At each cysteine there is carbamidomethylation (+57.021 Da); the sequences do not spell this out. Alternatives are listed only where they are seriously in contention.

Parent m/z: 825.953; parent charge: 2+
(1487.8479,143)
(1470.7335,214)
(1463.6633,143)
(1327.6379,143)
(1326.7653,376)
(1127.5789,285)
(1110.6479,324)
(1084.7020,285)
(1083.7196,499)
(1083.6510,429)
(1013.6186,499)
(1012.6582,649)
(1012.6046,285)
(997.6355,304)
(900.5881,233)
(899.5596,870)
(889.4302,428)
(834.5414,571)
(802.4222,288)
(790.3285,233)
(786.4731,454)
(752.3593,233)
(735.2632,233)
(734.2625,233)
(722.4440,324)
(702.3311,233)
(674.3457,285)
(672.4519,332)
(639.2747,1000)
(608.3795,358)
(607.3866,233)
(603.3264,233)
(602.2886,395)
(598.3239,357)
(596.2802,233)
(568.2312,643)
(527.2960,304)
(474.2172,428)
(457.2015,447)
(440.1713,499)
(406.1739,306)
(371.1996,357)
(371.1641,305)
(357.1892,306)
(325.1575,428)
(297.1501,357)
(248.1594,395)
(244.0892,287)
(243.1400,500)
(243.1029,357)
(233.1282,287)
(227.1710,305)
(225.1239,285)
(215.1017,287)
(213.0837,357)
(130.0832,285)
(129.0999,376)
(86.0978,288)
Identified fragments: 86.0978 [Imm-L/I]; 457.2015 [internal NVDQ]; 639.2747 [b6]; 752.3593 [b7]; 786.4731 [y7]; 899.5596 [y8]; 1326.7653 [y12]
Rank 1: (-17.03)-QNVDQALLNGLELLK
Estimated confidence: strong, 90%
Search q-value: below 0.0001
Observed mass: 1649.891 Da
Stretches of unproven order: Q1-V3, D4-A6, N9-K15

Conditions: The sample material stems from Homo sapiens. The enzyme used for digestion was trypsin. Note that the instrument was TripleTOF 5600.